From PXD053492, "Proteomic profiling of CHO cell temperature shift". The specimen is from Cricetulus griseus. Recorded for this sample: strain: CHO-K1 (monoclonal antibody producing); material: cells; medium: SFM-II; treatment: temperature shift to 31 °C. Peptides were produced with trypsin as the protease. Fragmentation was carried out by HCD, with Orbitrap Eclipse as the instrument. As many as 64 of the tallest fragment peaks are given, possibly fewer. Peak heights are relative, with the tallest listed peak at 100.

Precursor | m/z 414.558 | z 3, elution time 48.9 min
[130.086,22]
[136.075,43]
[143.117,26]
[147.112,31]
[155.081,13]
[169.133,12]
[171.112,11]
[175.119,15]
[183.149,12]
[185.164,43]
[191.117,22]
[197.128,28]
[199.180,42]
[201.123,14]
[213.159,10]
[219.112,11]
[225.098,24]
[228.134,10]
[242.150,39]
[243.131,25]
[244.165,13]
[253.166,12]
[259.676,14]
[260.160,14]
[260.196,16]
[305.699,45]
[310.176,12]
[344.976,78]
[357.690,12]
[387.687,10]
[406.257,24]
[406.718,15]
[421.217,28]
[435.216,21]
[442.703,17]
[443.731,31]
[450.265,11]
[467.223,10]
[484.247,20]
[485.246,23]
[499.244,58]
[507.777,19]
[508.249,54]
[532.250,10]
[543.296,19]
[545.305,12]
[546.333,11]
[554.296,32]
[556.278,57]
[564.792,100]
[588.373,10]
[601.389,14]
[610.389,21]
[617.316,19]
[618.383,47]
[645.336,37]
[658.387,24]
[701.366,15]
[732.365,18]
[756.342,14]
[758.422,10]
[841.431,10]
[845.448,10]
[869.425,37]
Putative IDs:
#1 IIRYPDSHQL (high)
Theoretical neutral mass: 1240.6564 Da; Share of listed intensity explained: 33%; Backbone bonds with an ion: 6 of 9; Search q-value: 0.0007; Precursor neutral mass: 1240.652 Da; Specificity: one end was not made by the enzyme; Order not shown by the fragments: R3-Y4, P5-D6, Q9-L10
Explained peaks: imm Y = 136.075, a(2) = 199.180, y(2)-H2O = 242.150, y(2)-NH3 = 243.131, y(2) = 260.160, y(4)-NH3 = 467.223, y(4) = 484.247, y(8)-H2O 2+ = 499.244, y(8) 2+ = 508.249, internal RYPD = 532.250, b(4) = 546.333, y(9)-NH3 2+ = 556.278, y(9) 2+ = 564.792, b(6) = 758.422, b(7) = 845.448